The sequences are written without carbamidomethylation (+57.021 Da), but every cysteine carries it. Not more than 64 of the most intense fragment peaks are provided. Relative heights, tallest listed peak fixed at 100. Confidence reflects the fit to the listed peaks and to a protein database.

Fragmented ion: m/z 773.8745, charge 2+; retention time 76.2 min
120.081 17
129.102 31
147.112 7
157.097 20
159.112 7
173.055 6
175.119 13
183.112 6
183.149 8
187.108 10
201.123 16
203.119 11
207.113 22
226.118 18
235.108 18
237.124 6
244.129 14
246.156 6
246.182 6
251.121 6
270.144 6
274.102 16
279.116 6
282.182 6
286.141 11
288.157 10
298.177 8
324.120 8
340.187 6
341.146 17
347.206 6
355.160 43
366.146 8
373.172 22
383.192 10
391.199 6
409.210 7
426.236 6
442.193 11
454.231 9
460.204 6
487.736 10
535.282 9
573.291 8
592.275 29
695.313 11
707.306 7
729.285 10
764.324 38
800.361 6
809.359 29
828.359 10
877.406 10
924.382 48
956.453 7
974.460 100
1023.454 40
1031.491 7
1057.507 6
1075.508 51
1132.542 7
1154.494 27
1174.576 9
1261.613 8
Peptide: GDISVTPIGDGCEVK
Probability correct: 99%
Modifications: only the fixed ones
Molecular formula: C64H107N17O25S
Mass error: -0.0 ppm
Protein's organism: Glycine max
Measured neutral mass: 1545.734 Da
Order not shown by the fragments: G1-D2, G11-E13
Fragment assignments: 129.10 = y1-H2O | 147.11 = y1 | 159.11 = SV-CO internal | 173.06 = b2 | 183.11 = IS-H2O internal | 187.11 = SV internal | 201.12 = IS internal | 246.18 = y2 | 270.14 = SVT-H2O internal | 286.14 = b3 | 288.16 = SVT internal | 298.18 = VTP internal | 355.16 = b4-H2O | 373.17 = b4 | 383.19 = PIGD internal | 454.23 = b5-H2O | 487.74 = y9 2+ | 573.29 = b6 | 592.28 = y5 | 707.31 = y6 | 764.32 = y7 | 877.41 = y8 | 956.45 = y9-H2O | 974.46 = y9 | 1057.51 = y10-H2O | 1075.51 = y10 | 1174.58 = y11 | 1261.61 = y12
Looks chimeric with: GVSFMVDNCSTTAR/2 at m/z 772.84, with 157.10 = b2 | 175.12 = y1 | 244.13 = b3 | 246.16 = y2 | 347.21 = y3 | 391.20 = b4 | 535.28 = y5 | 695.31 = y6 | 809.36 = y7 | 924.38 = y8 | 1023.45 = y9 | 1154.49 = y10

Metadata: Sample origin: Glycine max. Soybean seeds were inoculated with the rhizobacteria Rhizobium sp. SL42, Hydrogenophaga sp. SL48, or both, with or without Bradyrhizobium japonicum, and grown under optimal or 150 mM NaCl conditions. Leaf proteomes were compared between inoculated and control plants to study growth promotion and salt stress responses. Sample conditions: material: leaf; setting: growth chamber, vermiculite; time: 28 days after planting. The proteins underwent trypsin digestion. Mass spectrometer used: Q Exactive HF.